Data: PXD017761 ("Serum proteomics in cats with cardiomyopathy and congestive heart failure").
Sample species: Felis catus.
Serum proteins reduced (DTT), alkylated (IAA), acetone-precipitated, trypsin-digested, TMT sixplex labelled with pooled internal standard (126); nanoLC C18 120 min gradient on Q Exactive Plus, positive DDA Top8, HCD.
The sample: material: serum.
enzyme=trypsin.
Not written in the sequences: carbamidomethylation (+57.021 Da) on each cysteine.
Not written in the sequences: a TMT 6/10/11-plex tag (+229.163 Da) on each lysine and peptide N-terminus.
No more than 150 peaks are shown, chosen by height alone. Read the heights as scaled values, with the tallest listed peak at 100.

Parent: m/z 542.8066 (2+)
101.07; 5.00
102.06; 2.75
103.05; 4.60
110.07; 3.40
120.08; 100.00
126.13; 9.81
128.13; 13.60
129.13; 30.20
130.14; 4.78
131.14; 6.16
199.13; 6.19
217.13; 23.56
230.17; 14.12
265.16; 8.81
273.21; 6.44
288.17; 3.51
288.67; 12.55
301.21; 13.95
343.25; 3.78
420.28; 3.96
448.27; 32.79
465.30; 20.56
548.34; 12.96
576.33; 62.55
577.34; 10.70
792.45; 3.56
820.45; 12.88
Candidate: AFQPFFV
Match probability: 0.90
Molecular formula: C53[13C]4H78N9[15N]O11
Monoisotopic mass: 1083.5956 Da
Precursor mass error: +2.8 ppm
Share of listed intensity explained: 81%
Bond coverage: 4 of 6
Protein match: Alpha-2-macroglobulin (A2M, A0ABI7YCN6)
Position in protein: 780-786
Peptide ends: one end was not made by the enzyme
Order not shown by the fragments: P4-F5, F6-V7
Fragment annotation: 265.16 (y(2)), 301.21 (b(1)), 448.27 (b(2)), 576.33 (b(3)), 820.45 (b(5)), 273.21 (a(1)), 420.28 (a(2)), 548.34 (a(3)), 101.07 (imm(Q)), 120.08 (imm(F)), 230.17 (tag ion), 126.13 (reporter), 128.13 (reporter), 129.13 (reporter), 130.14 (reporter), 131.14 (reporter), 577.34 (b(3) iso1)